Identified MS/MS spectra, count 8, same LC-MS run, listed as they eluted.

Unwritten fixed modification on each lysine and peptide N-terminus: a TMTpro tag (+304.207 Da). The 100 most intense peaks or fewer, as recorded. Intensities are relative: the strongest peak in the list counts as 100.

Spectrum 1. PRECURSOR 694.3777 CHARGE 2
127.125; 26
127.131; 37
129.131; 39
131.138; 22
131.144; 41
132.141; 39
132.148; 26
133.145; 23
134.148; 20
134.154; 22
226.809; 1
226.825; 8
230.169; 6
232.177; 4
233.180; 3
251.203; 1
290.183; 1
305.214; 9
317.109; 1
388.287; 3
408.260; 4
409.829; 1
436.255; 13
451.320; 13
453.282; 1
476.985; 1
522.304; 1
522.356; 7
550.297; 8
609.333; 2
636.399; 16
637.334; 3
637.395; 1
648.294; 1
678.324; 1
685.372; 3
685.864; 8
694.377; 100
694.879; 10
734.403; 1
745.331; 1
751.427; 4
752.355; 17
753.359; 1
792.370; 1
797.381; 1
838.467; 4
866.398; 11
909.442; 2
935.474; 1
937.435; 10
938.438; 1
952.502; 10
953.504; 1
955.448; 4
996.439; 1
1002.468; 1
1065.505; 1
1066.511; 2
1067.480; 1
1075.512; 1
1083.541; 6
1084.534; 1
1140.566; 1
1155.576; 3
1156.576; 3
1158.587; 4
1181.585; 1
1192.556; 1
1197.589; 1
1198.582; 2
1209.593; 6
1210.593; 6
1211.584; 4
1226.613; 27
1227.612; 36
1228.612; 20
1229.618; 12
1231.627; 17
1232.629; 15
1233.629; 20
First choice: MNSDNAK
Posterior probability: 99%
Formula: C45[13C]14H100N12[15N]4O19S
Order not fixed by the main ion series: none
Peak identities:
- 451.320: y1
- 522.356: y2
- 636.399: y3
- 751.427: y4
- 952.502: y6
- 436.255: b1
- 550.297: b2
- 637.334: b3
- 752.355: b4
- 866.398: b5
- 937.435: b6
- 734.403: y4-NH3
- 935.474: y6-NH3
- 408.260: a1
- 522.304: a2
- 609.333: a3
- 909.442: a6
- 685.372: parent-H2O++
- 685.864: parent-NH3++
- 694.377: parent++
- 317.109: NSD internal
- 305.214: whole tag
- 127.125: reporter ion
- 127.131: reporter ion
- 129.131: reporter ion
- 131.138: reporter ion
- 131.144: reporter ion
- 132.141: reporter ion
- 132.148: reporter ion
- 133.145: reporter ion
- 134.148: reporter ion
- 134.154: reporter ion
- 694.879: parent++ 13C
- 753.359: b4 13C
- 938.438: b6 13C
- 953.504: y6 13C

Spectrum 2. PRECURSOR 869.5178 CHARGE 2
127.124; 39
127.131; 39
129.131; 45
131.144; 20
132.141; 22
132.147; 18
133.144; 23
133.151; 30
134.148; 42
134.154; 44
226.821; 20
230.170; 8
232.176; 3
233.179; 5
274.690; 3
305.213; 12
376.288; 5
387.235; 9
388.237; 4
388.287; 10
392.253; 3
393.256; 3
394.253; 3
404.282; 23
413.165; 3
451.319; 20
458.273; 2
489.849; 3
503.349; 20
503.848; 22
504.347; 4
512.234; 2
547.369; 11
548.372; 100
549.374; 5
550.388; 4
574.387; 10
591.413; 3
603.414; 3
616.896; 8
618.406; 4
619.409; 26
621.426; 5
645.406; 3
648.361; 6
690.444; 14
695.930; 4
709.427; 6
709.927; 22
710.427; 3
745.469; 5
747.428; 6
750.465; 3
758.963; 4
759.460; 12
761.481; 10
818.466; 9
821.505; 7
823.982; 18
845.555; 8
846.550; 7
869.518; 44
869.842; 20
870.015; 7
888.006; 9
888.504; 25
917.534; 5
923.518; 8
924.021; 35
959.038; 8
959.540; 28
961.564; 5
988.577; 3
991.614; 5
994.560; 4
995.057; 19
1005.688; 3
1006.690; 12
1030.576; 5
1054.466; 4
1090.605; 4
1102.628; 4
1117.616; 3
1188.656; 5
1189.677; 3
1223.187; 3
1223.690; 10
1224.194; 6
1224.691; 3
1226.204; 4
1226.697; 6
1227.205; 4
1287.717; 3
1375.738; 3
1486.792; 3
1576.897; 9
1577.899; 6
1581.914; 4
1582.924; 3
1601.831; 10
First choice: GANTVAVAEAVK
Posterior probability: 90%
Formula: C64[13C]14H134N16[15N]4O23
Order not fixed by the main ion series: G1-T4
Peak identities:
- 451.319: y1
- 550.388: y2
- 621.426: y3
- 750.465: y4
- 821.505: y5
- 991.614: y7
- 648.361: b4
- 747.428: b5
- 818.466: b6
- 917.534: b7
- 988.577: b8
- 1117.616: b9
- 1188.656: b10
- 1287.717: b11
- 603.414: y3-H2O
- 869.518: parent++
- 305.213: whole tag
- 127.124: reporter ion
- 127.131: reporter ion
- 129.131: reporter ion
- 131.144: reporter ion
- 132.141: reporter ion
- 132.147: reporter ion
- 133.144: reporter ion
- 133.151: reporter ion
- 134.148: reporter ion
- 134.154: reporter ion
- 870.015: parent++ 13C
Another precursor seems to contribute: VVAKPEGEVEEAAAAPK [z=3] - b2 503.349, y2 548.372, b3 574.387, y3 619.409, y4 690.444, y5 761.481, y7 961.564, b4 1006.690, y8 1090.605, y9 1189.677, y11 1375.738, y13 1601.831

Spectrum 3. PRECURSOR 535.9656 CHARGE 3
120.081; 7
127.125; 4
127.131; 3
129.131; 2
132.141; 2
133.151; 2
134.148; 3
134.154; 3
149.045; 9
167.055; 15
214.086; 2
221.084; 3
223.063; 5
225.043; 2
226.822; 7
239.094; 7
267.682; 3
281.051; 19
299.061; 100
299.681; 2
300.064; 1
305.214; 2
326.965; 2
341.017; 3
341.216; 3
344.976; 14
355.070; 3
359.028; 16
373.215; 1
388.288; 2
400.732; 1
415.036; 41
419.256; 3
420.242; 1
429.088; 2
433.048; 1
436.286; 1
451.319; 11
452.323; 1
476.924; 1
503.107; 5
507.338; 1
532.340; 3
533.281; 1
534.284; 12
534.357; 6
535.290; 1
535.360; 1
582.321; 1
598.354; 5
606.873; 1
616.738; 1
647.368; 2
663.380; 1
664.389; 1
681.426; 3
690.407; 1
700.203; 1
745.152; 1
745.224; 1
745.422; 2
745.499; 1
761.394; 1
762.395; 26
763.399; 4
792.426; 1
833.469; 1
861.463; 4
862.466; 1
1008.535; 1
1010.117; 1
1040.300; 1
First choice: NDIDVFM(ox)K
Posterior probability: 99%
Formula: C59[13C]14H118N12[15N]4O21S
Order not fixed by the main ion series: none
Peak identities:
- 451.319: y1
- 598.354: y2
- 299.681: y2++
- 745.422: y3
- 373.215: y3++
- 419.256: b1
- 534.284: b2
- 647.368: b3
- 762.395: b4
- 861.463: b5
- 1008.535: b6
- 534.357: y2-CH4SO
- 267.682: y2-CH4SO++
- 681.426: y3-CH4SO
- 341.216: y3-CH4SO++
- 833.469: a5
- 120.081: imm(F)
- 305.214: whole tag
- 127.125: reporter ion
- 127.131: reporter ion
- 129.131: reporter ion
- 132.141: reporter ion
- 133.151: reporter ion
- 134.148: reporter ion
- 134.154: reporter ion
- 452.323: y1 13C
- 535.290: b2 13C
- 535.360: y2-CH4SO 13C
- 763.399: b4 13C
- 862.466: b5 13C

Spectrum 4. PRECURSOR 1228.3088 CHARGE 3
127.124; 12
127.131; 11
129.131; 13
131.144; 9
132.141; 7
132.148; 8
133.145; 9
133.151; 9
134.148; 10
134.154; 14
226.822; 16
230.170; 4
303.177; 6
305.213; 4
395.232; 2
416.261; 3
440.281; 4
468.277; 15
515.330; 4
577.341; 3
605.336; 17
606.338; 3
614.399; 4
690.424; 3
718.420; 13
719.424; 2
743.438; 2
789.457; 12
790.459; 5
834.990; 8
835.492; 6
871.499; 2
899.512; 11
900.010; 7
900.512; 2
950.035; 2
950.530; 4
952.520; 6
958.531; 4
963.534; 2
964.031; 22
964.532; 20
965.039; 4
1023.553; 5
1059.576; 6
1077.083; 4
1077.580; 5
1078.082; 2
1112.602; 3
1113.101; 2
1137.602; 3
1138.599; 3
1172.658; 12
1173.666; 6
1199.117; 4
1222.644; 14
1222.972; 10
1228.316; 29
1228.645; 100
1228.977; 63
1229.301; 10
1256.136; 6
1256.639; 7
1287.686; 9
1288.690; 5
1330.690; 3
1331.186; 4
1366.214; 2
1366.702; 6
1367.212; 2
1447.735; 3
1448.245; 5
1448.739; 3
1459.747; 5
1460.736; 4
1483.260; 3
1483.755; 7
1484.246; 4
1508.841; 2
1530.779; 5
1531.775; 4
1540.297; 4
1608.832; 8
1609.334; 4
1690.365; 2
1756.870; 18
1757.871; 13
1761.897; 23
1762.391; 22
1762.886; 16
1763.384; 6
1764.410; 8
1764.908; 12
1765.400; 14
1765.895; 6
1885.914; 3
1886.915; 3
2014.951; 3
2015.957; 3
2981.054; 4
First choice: YHLAYANVKEEPEAGDDITSQEVVLGAR
Posterior probability: 99%
Formula: C150[13C]14H258N38[15N]4O53
Order not fixed by the main ion series: V8-K9, P12-E13, G15-D16, G26-R28
Peak identities:
- 303.177: y3
- 416.261: y4
- 515.330: y5
- 614.399: y6
- 743.438: y7
- 871.499: y8
- 958.531: y9
- 1059.576: y10
- 1172.658: y11
- 1287.686: y12
- 1459.747: y14
- 1530.779: y15
- 1756.870: y17
- 1885.914: y18
- 2014.951: y19
- 1330.690: y22++
- 1366.214: y23++
- 1447.735: y24++
- 1483.260: y25++
- 468.277: b1
- 605.336: b2
- 718.420: b3
- 789.457: b4
- 395.232: b4++
- 952.520: b5
- 1023.553: b6
- 1137.602: b7
- 834.990: b9++
- 899.512: b10++
- 964.031: b11++
- 1077.083: b13++
- 1112.602: b14++
- 1256.136: b17++
- 440.281: a1
- 577.341: a2
- 690.424: a3
- 1222.644: parent-NH3+++
- 1228.316: parent+++
- 790.459: VKEE internal
- 305.213: whole tag
- 127.124: reporter ion
- 127.131: reporter ion
- 129.131: reporter ion
- 131.144: reporter ion
- 132.141: reporter ion
- 132.148: reporter ion
- 133.145: reporter ion
- 133.151: reporter ion
- 134.148: reporter ion
- 134.154: reporter ion
- 606.338: b2 13C
- 719.424: b3 13C
- 835.492: b9++ 13C
- 900.010: b10++ 13C
- 900.512: b10++ 13C2
- 964.532: b11++ 13C
- 965.039: b11++ 13C2
- 1077.580: b13++ 13C
- 1078.082: b13++ 13C2
- 1113.101: b14++ 13C
- 1138.599: b7 13C
- 1173.666: y11 13C
- 1222.972: parent-NH3+++ 13C
- 1228.645: parent+++ 13C
- 1228.977: parent+++ 13C2
- 1229.301: parent+++ 13C3
- 1256.639: b17++ 13C
- 1288.690: y12 13C
- 1331.186: y22++ 13C
- 1448.245: y24++ 13C
- 1448.739: y24++ 13C2
- 1483.755: y25++ 13C
- 1484.246: y25++ 13C2
- 1531.775: y15 13C
- 1757.871: y17 13C
- 1886.915: y18 13C
- 2015.957: y19 13C

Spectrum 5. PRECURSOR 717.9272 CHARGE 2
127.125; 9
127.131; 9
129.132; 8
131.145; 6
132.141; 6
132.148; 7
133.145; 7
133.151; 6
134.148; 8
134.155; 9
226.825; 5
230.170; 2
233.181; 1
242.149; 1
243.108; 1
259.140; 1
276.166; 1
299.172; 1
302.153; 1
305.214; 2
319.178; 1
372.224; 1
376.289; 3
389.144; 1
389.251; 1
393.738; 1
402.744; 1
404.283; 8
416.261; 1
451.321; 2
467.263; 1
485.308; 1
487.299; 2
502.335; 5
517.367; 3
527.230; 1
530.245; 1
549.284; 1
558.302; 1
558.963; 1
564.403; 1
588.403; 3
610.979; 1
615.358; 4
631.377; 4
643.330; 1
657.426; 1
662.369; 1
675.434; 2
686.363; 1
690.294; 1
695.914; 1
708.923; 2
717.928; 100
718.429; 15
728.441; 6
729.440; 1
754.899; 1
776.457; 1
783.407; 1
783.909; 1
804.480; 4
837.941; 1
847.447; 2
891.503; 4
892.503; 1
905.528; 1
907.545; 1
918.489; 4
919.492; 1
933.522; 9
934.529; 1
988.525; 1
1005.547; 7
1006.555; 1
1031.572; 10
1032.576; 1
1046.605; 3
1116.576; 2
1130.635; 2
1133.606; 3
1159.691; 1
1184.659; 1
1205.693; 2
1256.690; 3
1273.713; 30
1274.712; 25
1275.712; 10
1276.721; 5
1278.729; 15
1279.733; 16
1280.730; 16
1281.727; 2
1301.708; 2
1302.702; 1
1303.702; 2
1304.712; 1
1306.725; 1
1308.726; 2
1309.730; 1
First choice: VLASEEILTR
Posterior probability: 99%
Formula: C57[13C]7H112N14[15N]2O20
Order not fixed by the main ion series: T9-R10
Peak identities:
- 276.166: y2
- 389.251: y3
- 502.335: y4
- 631.377: y5
- 847.447: y7
- 918.489: y8
- 1031.572: y9
- 404.283: b1
- 517.367: b2
- 588.403: b3
- 675.434: b4
- 804.480: b5
- 933.522: b6
- 1046.605: b7
- 1159.691: b8
- 259.140: y2-NH3
- 372.224: y3-NH3
- 485.308: y4-NH3
- 657.426: b4-H2O
- 376.289: a1
- 905.528: a6
- 708.923: parent-H2O++
- 717.928: parent++
- 305.214: whole tag
- 127.125: reporter ion
- 127.131: reporter ion
- 129.132: reporter ion
- 131.145: reporter ion
- 132.141: reporter ion
- 132.148: reporter ion
- 133.145: reporter ion
- 133.151: reporter ion
- 134.148: reporter ion
- 134.155: reporter ion
- 718.429: parent++ 13C
- 919.492: y8 13C
- 934.529: b6 13C
- 1032.576: y9 13C

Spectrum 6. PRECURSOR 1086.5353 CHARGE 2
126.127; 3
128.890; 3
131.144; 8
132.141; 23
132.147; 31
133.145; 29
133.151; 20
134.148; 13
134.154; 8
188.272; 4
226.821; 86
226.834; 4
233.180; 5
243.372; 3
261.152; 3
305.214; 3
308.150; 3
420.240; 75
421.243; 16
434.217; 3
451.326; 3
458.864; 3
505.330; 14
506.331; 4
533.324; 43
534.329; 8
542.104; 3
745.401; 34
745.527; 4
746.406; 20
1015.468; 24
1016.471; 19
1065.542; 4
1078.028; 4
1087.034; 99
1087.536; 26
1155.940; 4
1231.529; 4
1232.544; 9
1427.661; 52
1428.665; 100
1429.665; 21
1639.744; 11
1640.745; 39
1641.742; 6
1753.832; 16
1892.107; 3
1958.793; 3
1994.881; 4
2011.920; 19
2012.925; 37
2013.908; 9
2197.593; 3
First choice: DIPDPVTDSMSLYMGAR
Posterior probability: 90%
Formula: C87[13C]7H151N21[15N]2O31S2
Order not fixed by the main ion series: P3-D4, P5-D8, S9-Y13, M14-R17
Peak identities:
- 434.217: y4
- 1015.468: y9
- 1427.661: y13
- 1639.744: y15
- 420.240: b1
- 533.324: b2
- 745.401: b4
- 505.330: a2
- 1078.028: parent-NH3++
- 305.214: whole tag
- 126.127: reporter ion
- 131.144: reporter ion
- 132.141: reporter ion
- 132.147: reporter ion
- 133.145: reporter ion
- 133.151: reporter ion
- 134.148: reporter ion
- 134.154: reporter ion
- 421.243: b1 13C
- 506.331: a2 13C
- 534.329: b2 13C
- 746.406: b4 13C
- 1016.471: y9 13C

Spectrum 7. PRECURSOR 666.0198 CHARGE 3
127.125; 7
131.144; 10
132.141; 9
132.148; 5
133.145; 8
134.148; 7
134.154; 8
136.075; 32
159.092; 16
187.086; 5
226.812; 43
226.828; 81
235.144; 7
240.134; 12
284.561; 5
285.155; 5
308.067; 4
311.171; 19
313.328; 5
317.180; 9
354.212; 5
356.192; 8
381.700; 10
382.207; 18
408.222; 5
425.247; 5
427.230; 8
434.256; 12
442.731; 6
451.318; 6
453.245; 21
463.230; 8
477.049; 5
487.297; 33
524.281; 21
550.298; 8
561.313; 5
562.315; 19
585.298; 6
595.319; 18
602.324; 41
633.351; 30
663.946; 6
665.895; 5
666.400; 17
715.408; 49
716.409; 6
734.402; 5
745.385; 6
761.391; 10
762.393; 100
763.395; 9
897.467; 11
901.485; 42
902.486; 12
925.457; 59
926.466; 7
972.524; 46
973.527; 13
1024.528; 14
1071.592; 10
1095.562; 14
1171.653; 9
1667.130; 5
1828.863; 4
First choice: EQAEYVAWLDAQLR
Posterior probability: 99%
Formula: C84[13C]7H139N21[15N]2O27
Order not fixed by the main ion series: A11-R14
Peak identities:
- 487.297: y4
- 602.324: y5
- 715.408: y6
- 901.485: y7
- 972.524: y8
- 1071.592: y9
- 434.256: b1
- 562.315: b2
- 633.351: b3
- 762.393: b4
- 925.457: b5
- 1024.528: b6
- 1095.562: b7
- 585.298: y5-NH3
- 442.731: y7-NH3++
- 734.402: a4
- 897.467: a5
- 136.075: imm(Y)
- 159.092: imm(W)
- 127.125: reporter ion
- 131.144: reporter ion
- 132.141: reporter ion
- 132.148: reporter ion
- 133.145: reporter ion
- 134.148: reporter ion
- 134.154: reporter ion
- 716.409: y6 13C
- 763.395: b4 13C
- 902.486: y7 13C
- 926.466: b5 13C
- 973.527: y8 13C

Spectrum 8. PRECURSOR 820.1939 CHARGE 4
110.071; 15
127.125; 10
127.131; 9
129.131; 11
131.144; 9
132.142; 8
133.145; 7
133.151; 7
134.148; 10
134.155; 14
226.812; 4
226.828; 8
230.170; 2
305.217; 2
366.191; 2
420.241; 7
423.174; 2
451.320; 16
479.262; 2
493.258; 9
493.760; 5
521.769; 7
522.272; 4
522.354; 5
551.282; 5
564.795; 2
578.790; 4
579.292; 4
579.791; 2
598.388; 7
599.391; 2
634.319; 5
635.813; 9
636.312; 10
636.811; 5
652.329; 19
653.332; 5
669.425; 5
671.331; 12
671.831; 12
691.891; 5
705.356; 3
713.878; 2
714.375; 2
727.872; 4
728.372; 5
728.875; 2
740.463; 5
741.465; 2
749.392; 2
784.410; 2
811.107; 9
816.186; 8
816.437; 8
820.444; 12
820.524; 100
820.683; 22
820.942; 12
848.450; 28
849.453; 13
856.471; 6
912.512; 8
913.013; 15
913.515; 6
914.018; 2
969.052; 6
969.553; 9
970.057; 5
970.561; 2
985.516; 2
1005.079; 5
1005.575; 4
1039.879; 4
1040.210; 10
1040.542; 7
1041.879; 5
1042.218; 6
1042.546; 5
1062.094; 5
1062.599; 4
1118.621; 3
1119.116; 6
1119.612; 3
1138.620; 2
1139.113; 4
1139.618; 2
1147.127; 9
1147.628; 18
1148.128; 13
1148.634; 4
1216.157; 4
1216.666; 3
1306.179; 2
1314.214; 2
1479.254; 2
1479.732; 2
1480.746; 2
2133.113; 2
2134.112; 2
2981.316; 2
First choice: DMTPVHGNNAILTIDRDIQEAAFK
Posterior probability: 99%
Formula: C131[13C]14H235N35[15N]4O44S
Order not fixed by the main ion series: P4-V5, T13-E20
Peak identities:
- 451.320: y1
- 598.388: y2
- 669.425: y3
- 740.463: y4
- 912.512: y13++
- 969.052: y14++
- 1118.621: y17++
- 1147.127: y18++
- 420.241: b1
- 551.282: b2
- 652.329: b3
- 848.450: b5
- 985.516: b6
- 493.258: b6++
- 521.769: b7++
- 578.790: b8++
- 635.813: b9++
- 671.331: b10++
- 727.872: b11++
- 784.410: b12++
- 1138.620: y18-NH3++
- 634.319: b3-H2O
- 423.174: HGNN internal
- 110.071: imm(H)
- 305.217: whole tag
- 127.125: reporter ion
- 127.131: reporter ion
- 129.131: reporter ion
- 131.144: reporter ion
- 132.142: reporter ion
- 133.145: reporter ion
- 133.151: reporter ion
- 134.148: reporter ion
- 134.155: reporter ion
- 493.760: b6++ 13C
- 522.272: b7++ 13C
- 579.292: b8++ 13C
- 579.791: b8++ 13C2
- 599.391: y2 13C
- 636.312: b9++ 13C
- 636.811: b9++ 13C2
- 653.332: b3 13C
- 671.831: b10++ 13C
- 728.372: b11++ 13C
- 728.875: b11++ 13C2
- 741.465: y4 13C
- 849.453: b5 13C
- 913.013: y13++ 13C
- 913.515: y13++ 13C2
- 914.018: y13++ 13C3
- 969.553: y14++ 13C
- 970.057: y14++ 13C2
- 970.561: y14++ 13C3
- 1119.116: y17++ 13C
- 1119.612: y17++ 13C2
- 1139.113: y18-NH3++ 13C
- 1139.618: y18-NH3++ 13C2
- 1147.628: y18++ 13C
- 1148.128: y18++ 13C2
- 1148.634: y18++ 13C3

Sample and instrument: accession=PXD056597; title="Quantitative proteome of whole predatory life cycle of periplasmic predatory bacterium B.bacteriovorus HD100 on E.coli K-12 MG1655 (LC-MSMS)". This one is from Bdellovibrio bacteriovorus HD100. Sample details: strain: HD100 and K-12 MG1655; material: cell pellet; genotype: wild type; medium: Ca/HEPES buffer. Protease used: trypsin. Source instrument: Orbitrap Fusion Lumos.